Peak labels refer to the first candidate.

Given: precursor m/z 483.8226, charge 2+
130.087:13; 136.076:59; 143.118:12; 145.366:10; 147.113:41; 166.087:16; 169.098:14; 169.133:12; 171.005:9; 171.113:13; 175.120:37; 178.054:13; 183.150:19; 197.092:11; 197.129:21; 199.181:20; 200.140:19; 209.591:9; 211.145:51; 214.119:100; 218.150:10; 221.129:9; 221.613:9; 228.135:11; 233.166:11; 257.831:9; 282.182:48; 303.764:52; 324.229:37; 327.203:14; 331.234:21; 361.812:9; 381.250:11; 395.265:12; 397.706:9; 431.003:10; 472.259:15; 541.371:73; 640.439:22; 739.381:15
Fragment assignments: 147.113 = y1 +K; 218.150 = y2 +A; 331.234 = y3 +I; 541.371 = y5 +PL; 640.439 = y6 +V; 214.119 = b2 +VN; 327.203 = b3 +I; 130.087 = y1-NH3; 200.140 = y2-H2O; 197.092 = b2-NH3; 324.229 = int PLI; 395.265 = int PLIA
Putative peptide: VNIVPLIAK (90%); or VNIVPILAK (10%)
These differ only by I and L, which have the same mass.
PTMs: none | Formula: C46H83N11O11 | Theoretical neutral mass: 965.6274 Da | Precursor mass error: +3.4 ppm | Cleavages seen: 6 of 8 | Observed mass: 965.631 Da | Order not shown by the fragments: V1-N2, P5-L6

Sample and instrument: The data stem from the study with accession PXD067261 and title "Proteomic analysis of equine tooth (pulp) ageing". Species: Equus caballus. Sample conditions: material: dental pulp of cheek tooth; extract: guanidine hydrochloride extract. The digesting enzyme was trypsin. The instrument in this experiment was Q Exactive HF.